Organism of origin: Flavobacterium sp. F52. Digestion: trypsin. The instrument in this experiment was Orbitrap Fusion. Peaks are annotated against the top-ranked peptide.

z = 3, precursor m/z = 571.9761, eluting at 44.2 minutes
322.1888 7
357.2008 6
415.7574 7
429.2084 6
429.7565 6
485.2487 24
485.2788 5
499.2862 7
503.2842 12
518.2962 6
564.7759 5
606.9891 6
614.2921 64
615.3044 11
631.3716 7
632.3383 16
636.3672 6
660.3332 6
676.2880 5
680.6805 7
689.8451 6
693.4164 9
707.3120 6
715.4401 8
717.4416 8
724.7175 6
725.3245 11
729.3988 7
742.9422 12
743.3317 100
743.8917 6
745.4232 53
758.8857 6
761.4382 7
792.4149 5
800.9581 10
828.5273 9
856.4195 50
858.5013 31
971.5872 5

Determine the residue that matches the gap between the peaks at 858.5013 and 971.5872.
The peaks are 113.0859 apart, matching leucine or isoleucine (L/I) with residue mass 113.0841.

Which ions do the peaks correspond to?
322.1888  y2 +FR
485.2487  y3 +Y
614.2921  y4 +E
743.3317  y5 +E
856.4195  y6 +L
743.8917  y11++
632.3383  b5
745.4232  b6 +L
858.5013  b7 +L
429.7565  b7++
971.5872  b8 +L
725.3245  y5-H2O
792.4149  y12-NH3++
485.2788  b4-H2O
615.3044  b5-NH3
503.2842  int(FELL)
518.2962  int(KFEL)

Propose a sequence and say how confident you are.
#1 INKFELLLEEYFR - almost certain, 99%

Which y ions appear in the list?
y2, y3, y4, y5, y6 and y11.

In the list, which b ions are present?
b5, b6, b7 and b8.

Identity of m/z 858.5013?
Peak at m/z 858.5013, assigned b7: the first 7 residues (INKFELL), charge 1+.